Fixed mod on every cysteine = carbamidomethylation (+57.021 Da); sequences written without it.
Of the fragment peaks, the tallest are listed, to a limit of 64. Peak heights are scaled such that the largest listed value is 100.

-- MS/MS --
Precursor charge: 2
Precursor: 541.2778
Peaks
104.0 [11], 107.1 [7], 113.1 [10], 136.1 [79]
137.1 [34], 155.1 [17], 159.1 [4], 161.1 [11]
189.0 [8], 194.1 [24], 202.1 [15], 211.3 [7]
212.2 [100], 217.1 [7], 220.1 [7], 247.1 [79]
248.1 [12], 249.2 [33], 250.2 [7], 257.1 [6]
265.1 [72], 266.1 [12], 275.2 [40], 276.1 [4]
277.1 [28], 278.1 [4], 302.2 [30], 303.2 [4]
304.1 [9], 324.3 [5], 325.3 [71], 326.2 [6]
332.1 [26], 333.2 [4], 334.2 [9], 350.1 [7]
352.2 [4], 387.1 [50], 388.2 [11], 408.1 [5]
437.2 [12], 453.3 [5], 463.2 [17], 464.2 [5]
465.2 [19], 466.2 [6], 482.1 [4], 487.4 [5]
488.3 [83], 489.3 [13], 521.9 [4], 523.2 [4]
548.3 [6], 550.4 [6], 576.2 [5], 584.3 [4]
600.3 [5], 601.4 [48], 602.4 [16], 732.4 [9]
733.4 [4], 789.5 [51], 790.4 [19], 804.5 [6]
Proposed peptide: EYGMIYLGK[Label:13C(6)15N(2)] (99%)
Modifications: a heavy SILAC label on K9; Molecular formula: C44[13C]6H76N8[15N]2O14S; Intensity explained: 58%; Observed mass: 1080.541 Da; Stretches of unproven order: E1-Y2
Peaks accounted for:
y2+	212.2
y4+	488.3
imm(Y)	136.1
a2+	265.1
y3+	325.3
y7+	789.5
y5+	601.4
b2-H2O+	275.2
b3-H2O+	332.1
y2-H2O+	194.1
y7+ 13C	790.4
y1+	155.1
b4-H2O+	463.2
y5+ 13C	602.4
y4+ 13C	489.3
imm(M)	104.0
y6+	732.4
b3+	350.1
b5-H2O+	576.2
b4-H2O+ 13C	464.2
y6+ 13C	733.4
y5-NH3+	584.3

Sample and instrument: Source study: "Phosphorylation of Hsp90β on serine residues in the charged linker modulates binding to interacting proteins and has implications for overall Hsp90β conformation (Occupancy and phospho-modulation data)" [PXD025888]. The sample comes from Homo sapiens. Recorded on Orbitrap Fusion. Low-resolution MS/MS; allow 0.5 m/z on fragment masses.